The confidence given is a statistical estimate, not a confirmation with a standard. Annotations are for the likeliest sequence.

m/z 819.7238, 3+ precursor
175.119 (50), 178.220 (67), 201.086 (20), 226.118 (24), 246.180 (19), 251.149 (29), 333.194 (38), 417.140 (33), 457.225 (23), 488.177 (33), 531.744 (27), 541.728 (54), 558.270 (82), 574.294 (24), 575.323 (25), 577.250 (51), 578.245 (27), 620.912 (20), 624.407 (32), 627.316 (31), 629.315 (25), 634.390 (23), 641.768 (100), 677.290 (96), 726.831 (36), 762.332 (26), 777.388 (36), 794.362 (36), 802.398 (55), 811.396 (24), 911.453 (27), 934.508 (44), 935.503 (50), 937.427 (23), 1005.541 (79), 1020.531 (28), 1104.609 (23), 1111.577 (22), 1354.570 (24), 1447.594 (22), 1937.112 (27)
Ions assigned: 246.180 = y2 +VK, 934.508 = y8, 1005.541 = y9 +A, 1104.609 = y10 +V, 794.362 = b6, 541.728 = b8^2 +QC[+57.0215], 577.250 = b9^2 +A, 641.768 = b10^2 +E, 677.290 = b11^2 +A, 726.831 = b12^2 +V, 762.332 = b13^2 +A, 935.503 = y8 isotope
ID: YQDHLHQC[+57.0215]AEAVAFDQNALVK [very likely]
Chemical formula: C107H161N31O34S
Calculated monoisotopic mass: 2456.1543 Da
Protein match: BLOC-1-related complex subunit 5 (BORCS5, Q969J3)
Residues: 96-116
Measured neutral mass: 2456.150 Da
Residues whose order the peaks leave open: Y1-H6, Q7-C8, F14-L19, V20-K21

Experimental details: Sample from Homo sapiens. Experimental condition: material: retinal pigment epithelium, organelle-enriched fraction; clinical group: early AMD (Minnesota Grading System stage 2). Digestion protease: trypsin. For these measurements the instrument was Orbitrap Fusion Lumos.